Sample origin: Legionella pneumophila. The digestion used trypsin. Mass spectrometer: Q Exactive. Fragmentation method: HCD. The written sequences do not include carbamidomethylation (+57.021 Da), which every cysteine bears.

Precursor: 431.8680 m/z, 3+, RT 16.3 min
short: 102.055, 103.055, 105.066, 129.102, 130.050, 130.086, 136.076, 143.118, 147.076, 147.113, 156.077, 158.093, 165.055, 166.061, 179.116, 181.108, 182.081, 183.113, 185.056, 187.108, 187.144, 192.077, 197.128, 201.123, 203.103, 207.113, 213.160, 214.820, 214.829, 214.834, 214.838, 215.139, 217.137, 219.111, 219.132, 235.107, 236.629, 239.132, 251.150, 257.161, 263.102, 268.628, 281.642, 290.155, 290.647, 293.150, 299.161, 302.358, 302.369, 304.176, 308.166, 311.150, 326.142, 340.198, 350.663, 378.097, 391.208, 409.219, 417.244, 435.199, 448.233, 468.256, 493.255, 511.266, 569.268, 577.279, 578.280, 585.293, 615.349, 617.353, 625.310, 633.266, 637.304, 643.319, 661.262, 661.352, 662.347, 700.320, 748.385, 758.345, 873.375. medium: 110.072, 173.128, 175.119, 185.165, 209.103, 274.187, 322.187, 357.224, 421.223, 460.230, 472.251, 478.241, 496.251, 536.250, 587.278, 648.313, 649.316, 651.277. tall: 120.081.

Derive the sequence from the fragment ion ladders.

Precursor neutral mass is 1292.582 Da (m/z 431.8680, charge state 3+).

y ions: C-terminus first, starting mass water plus a proton (19.018):
y1 175.119: +156.101 = R
y2 274.187: +99.068 = V
y3 421.223: +147.036 = M(+15.99)
y4 536.250: +115.027 = D
y5 651.277: +115.027 = D
From: last y ion; to: whole peptide (MH+); difference: 642.31 = an open gap

b-ion series, N-terminus onward, starting at 1.007 (a proton):
b2 209.103: +208.096 = a gap consistent with A + H
b3 322.187: +113.084 = L/I
b4 409.219: +87.032 = S
b5 496.251: +87.032 = S
b6 643.319: +147.068 = F
b7 758.345: +115.026 = D
b8 873.375: +115.030 = D
End of the b ladder to MH+ - H2O: 402.20 = an open gap

The steps fix (208.096 Da)LSSFDDM[Oxidation]VR, where a mass stands for residues that they leave open. Leu and Ile weigh the same, so both are written L.

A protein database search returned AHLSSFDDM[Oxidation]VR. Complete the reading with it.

AH accounts for the 208.096 gap (calc. 208.096).
The peptide's calculated mass is 1292.582 Da.

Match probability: 0.99
Peak annotations:
Imm-F 120.081
b2 209.103
y5 651.277
y5-CH4SO 587.278
y1 175.119
b5-H2O 478.241
b3 322.187
y4 536.250
y4-CH4SO 472.251
y2 274.187
b5 496.251
Imm-H 110.072
int(LS-CO) 173.128
y3 421.223
y3-CH4SO 357.224
y5-H2O 633.266
b4 409.219
int(LS) 201.123
b4-H2O 391.208
a2 181.108
int(HL) 251.150
b6 643.319
int(FD) 263.102
int(SF-CO) 207.113
b6-H2O 625.310
a5 468.256
y1-NH3 158.093
y2-NH3 257.161
int(DDM[Oxidation]) 378.097
b7 758.345
y4-CH4SO++ 236.629
y5++ 326.142
y4++ 268.628
b8 873.375
int(LS-H2O) 183.113
b3-H2O 304.176
int(SF) 235.107